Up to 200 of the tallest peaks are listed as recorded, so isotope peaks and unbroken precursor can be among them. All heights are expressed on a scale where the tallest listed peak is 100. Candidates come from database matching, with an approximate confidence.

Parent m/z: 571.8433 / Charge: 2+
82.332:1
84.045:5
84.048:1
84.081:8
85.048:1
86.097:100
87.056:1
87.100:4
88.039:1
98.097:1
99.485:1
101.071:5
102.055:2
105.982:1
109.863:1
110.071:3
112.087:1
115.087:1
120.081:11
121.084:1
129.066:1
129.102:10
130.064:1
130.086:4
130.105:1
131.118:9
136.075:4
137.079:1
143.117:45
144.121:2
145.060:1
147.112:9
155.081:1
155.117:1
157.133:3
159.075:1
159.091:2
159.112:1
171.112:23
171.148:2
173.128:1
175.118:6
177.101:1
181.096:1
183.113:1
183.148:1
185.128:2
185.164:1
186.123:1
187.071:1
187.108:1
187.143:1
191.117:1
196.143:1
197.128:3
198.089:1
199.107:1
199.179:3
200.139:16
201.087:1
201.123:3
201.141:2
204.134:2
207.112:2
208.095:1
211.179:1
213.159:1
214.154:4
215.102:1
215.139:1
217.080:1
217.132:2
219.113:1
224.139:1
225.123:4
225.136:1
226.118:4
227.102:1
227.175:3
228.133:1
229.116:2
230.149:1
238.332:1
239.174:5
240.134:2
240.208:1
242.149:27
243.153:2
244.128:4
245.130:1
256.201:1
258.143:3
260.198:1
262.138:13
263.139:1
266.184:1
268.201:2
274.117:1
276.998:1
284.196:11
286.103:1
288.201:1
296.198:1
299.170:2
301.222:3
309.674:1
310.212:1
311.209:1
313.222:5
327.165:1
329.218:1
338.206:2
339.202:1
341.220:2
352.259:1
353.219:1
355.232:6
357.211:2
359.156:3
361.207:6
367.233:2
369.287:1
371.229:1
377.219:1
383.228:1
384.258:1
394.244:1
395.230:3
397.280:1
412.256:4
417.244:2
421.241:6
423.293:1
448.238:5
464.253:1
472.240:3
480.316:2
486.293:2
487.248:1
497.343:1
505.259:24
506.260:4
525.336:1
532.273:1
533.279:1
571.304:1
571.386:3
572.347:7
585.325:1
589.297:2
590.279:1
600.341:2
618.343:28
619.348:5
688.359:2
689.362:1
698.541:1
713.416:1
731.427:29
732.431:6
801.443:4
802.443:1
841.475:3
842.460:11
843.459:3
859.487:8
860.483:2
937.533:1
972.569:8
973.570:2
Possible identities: {"GILQILGSVDK": "99%"}
Mods: none
Formula: C51H91N13O16
Explained intensity: 72%
Cleavages seen: 9 of 10
Source protein: EF-hand domain-containing protein (PHATRDRAFT_37549, B7G332)
Position in protein: 165-175
Protein's organism: Phaeodactylum tricornutum
What each peak is:
84.045 Imm-Q-NH3
84.081 Imm-K-NH3
85.048 Imm-Q-NH3 M+1
86.097 Imm-L/I
87.100 Imm-L/I M+1
88.039 Imm-D
101.071 Imm-Q
129.102 y1-H2O
130.086 y1-NH3
130.105 y1-H2O M+1
143.117 a2
144.121 a2 M+1
145.060 internal-GS
147.112 y1
159.112 internal-SV-CO
171.112 b2
187.108 internal-SV
199.179 internal-IL-CO
214.154 internal-LQ-CO
215.102 internal-VD
227.175 internal-IL
240.134 internal-LGS-H2O
242.149 internal-LQ
243.153 internal-LQ M+1
244.128 y2-H2O
245.130 y2-H2O M+1
256.201 a3
258.143 internal-LGS
262.138 y2
263.139 y2 M+1
266.184 b3-H2O
284.196 b3
309.674 y6 2+
355.232 internal-ILQ
357.211 y7-H2O 2+
359.156 internal-GSVD
361.207 y3
371.229 internal-ILGS
384.258 a4
394.244 b4-H2O
395.230 b4-NH3
412.256 b4
421.241 y8-H2O 2+
448.238 y4
487.248 y5-H2O
497.343 a5
505.259 y5
506.260 y5 M+1
525.336 b5
618.343 y6
619.348 y6 M+1
713.416 y7-H2O
731.427 y7
732.431 y7 M+1
841.475 y8-H2O
842.460 y8-NH3
843.459 y8-NH3 M+1
859.487 y8
860.483 y8 M+1
972.569 y9
973.570 y9 M+1

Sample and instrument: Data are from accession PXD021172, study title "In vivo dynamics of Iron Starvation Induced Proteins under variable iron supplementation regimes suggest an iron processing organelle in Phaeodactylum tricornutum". Biological source: Phaeodactylum tricornutum. Conditions of this sample: material: cells. Proteins were digested with trypsin. The experiment used Q Exactive Plus as its mass spectrometer.